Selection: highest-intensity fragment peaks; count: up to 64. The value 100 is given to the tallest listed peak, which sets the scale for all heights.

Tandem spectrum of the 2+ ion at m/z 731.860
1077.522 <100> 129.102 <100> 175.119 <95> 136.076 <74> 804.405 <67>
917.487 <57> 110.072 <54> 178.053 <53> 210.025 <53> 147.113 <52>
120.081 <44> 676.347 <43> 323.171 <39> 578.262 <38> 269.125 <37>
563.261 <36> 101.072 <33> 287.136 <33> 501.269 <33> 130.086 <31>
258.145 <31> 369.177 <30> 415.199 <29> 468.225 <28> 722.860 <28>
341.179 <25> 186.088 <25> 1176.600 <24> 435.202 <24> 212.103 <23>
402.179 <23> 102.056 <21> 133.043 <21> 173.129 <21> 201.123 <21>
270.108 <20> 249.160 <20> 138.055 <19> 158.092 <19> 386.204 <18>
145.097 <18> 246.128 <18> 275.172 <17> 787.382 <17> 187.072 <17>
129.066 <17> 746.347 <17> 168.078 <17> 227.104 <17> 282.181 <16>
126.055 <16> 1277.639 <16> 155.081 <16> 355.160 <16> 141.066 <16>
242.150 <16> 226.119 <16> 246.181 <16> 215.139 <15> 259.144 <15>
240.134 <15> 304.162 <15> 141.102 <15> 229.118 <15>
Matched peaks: y1 +R = 175.119, y2 +E = 304.162, y3 +M = 435.202, y4 +Q = 563.261, y5 +I = 676.347, y6 +Q = 804.405, y7 +L = 917.487, y8 +C[+57.0215] = 1077.522, y9 +V = 1176.600, y10 +T = 1277.639, b2 +QG = 186.088, b3 +T = 287.136, b4 +V = 386.204, b7 +C[+57.0215]LQ = 787.382, b2-H2O = 168.078, b3-H2O = 269.125, b3-NH3 = 270.108, b4-NH3 = 369.177, a1 = 101.072, a2 = 158.092, a3 = 259.144, parent-H2O^2 = 722.860, int(GTV-H2O) = 240.134, int(GTV) = 258.145, int(C[+57.0215]LQ) = 402.179, immonium E = 102.056, immonium C(cam) = 133.043
Call: QGTVC[+57.0215]LQIQMER 99%
Modifications: carbamidomethylation on C5 | Elemental formula: C59H103N19O20S2 | Calculated mass: 1461.7068 Da | Bond coverage: 10 of 11 | Protein: Arrestin domain-containing protein 5 (ARRDC5, A6NEK1) | Position in protein: 185-196 | Order taken from the database: Q1-G2

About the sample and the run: This one is from Homo sapiens. Sample details: material: ejaculated spermatozoa. Digestion protease: trypsin. Frag. method: HCD.